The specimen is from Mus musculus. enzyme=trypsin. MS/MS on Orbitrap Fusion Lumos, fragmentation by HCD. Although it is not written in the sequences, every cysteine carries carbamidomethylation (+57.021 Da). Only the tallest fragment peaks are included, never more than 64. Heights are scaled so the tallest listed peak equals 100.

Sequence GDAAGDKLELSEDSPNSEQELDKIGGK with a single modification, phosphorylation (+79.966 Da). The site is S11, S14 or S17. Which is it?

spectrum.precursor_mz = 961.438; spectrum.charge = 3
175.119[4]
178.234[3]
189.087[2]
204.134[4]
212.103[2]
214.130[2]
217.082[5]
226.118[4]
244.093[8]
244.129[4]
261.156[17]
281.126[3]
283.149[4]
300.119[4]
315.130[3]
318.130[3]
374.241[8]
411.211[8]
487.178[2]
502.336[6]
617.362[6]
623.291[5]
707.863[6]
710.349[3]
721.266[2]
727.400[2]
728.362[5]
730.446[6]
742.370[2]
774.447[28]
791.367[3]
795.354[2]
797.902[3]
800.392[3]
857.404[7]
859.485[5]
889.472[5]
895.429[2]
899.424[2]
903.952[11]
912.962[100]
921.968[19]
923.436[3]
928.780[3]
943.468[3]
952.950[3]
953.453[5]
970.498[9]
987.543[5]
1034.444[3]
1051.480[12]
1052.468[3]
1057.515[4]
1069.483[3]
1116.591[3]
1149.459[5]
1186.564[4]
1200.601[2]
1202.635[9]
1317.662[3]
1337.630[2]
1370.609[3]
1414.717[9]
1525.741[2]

The modified site is S14, giving GDAAGDKLELSEDS[+79.9663]PNSEQELDKIGGK. Take b11 at 1057.515 and b12 at 1186.564: this evidence fits S14 and not S11. A modification at S14 accounts for y13++ at 707.863, y12 at 1317.662 and y13 at 1414.717, whereas one at S17 does not.

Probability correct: 0.99
Annotated peaks: 204.134 is y2, 244.093 is b3, 244.129 is y3-NH3, 261.156 is y3, 315.130 is b4, 374.241 is y4, 487.178 is b6, 502.336 is y5, 617.362 is y6, 707.863 is y13++, 710.349 is b8-H2O, 728.362 is b8, 730.446 is y7, 742.370 is y14-H3PO4++, 791.367 is y14++, 857.404 is b9, 859.485 is y8, 928.780 is precursor-H3PO4+++, 953.453 is b10-NH3, 987.543 is y9, 1057.515 is b11, 1116.591 is y10, 1186.564 is b12, 1317.662 is y12, 1370.609 is b14-H3PO4, 1414.717 is y13